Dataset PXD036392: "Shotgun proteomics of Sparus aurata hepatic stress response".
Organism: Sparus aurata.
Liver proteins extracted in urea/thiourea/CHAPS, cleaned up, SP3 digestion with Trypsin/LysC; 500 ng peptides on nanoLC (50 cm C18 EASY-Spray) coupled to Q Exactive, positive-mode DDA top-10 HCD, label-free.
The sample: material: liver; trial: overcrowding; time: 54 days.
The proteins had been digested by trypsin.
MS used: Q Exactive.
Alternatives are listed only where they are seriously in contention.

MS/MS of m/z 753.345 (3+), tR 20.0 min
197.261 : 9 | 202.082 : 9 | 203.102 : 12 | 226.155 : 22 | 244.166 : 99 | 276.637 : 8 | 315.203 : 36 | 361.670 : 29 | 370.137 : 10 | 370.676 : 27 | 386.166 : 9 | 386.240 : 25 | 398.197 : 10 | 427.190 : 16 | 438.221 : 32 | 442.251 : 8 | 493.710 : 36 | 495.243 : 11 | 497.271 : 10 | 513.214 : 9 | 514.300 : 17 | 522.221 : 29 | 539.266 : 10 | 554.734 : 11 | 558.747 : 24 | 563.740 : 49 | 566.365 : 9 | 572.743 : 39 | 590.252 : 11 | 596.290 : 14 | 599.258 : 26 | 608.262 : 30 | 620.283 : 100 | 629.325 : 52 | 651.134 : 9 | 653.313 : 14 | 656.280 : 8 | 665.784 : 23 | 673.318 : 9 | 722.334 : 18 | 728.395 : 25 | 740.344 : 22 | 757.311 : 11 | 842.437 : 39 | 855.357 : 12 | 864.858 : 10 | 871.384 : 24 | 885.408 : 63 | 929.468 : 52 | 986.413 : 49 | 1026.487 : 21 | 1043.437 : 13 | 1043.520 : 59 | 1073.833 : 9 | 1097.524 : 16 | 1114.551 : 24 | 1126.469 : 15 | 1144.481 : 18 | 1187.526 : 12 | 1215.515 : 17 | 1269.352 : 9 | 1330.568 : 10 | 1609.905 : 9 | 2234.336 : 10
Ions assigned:
244.166	y2
315.203	y3
386.240	y4
514.300	y5
629.325	y6
728.395	y7
842.437	y8
929.468	y9
1043.520	y10
1114.551	y11
438.221	b4
539.266	b5
596.290	b6
653.313	b7
740.344	b8
370.676	b8²⁺
871.384	b9
986.413	b10
493.710	b10²⁺
1043.437	b11
522.221	b11²⁺
1144.481	b12
572.743	b12²⁺
1215.515	b13
608.262	b13²⁺
226.155	y2-H2O
497.271	y5-NH3
1026.487	y10-NH3
1097.524	y11-NH3
722.334	b8-H2O
361.670	b8-H2O²⁺
427.190	b9-H2O²⁺
513.214	b11-H2O²⁺
1126.469	b12-H2O
563.740	b12-H2O²⁺
599.258	b13-H2O²⁺
656.280	b14-H2O²⁺
757.311	b16-NH3²⁺
1187.526	a13
202.082	NS internal
386.166	DQAA internal
Matches:
1. GRSHTGGSMDGTANSNVDQAAPK	near certain, 99%
Modifications: none
Theoretical neutral mass: 2257.0142 Da
Matched intensity: 73%
Bond coverage: 18 of 22
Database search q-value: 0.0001
Taxon: Sparus aurata